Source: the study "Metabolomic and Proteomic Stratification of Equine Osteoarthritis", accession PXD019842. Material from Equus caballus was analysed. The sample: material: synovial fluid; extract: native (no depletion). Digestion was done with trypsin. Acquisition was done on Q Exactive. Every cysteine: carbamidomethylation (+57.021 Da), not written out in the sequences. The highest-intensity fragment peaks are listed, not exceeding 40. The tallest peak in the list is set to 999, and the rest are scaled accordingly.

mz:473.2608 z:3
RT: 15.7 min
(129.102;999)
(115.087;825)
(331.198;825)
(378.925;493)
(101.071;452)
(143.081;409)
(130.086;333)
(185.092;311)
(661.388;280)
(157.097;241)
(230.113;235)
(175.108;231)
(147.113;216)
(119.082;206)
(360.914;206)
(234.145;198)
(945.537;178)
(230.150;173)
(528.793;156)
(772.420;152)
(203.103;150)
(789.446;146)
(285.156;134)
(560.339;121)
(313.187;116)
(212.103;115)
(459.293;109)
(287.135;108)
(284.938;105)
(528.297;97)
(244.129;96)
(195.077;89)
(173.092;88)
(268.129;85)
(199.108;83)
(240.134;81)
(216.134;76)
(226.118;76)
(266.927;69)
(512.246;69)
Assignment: AATTQGVQTTKPSK, very strong, 99%
Modifications: none
Chemical formula: C59H104N18O22
Calculated monoisotopic mass: 1416.7573 Da
Share of listed intensity explained: 83%
Cleavages seen: 10 of 13
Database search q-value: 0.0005
Source protein: Immmunoglobulin lambda light chain variable region (IGL, A0A0A1E6M0)
Position in protein: 178-191
Organism: Equus caballus
Observed mass: 1416.761 Da
Cleavage: one end was not made by the enzyme
Identified fragments: 101.07 [imm Q] | 115.09 [a2] | 129.10 [y1-H2O] | 130.09 [y1-NH3] | 143.08 [b2] | 147.11 [y1] | 157.10 [y3-H2O^2+] | 173.09 [int. AT] | 175.11 [int. TT-CO] | 185.09 [int. PS] | 203.10 [int. TT] | 212.10 [int. TQ-H2O] | 216.13 [a3] | 226.12 [b3-H2O] | 230.11 [int. TQ] | 230.15 [y4^2+] | 234.15 [y2] | 244.13 [b3] | 285.16 [int. QGV] | 287.14 [int. TQG] | 313.19 [y3-H2O] | 331.20 [y3] | 459.29 [y4] | 512.25 [b6-H2O] | 528.30 [y10-H2O^2+] | 560.34 [y5] | 661.39 [y6] | 772.42 [y7-NH3] | 789.45 [y7] | 945.54 [y9]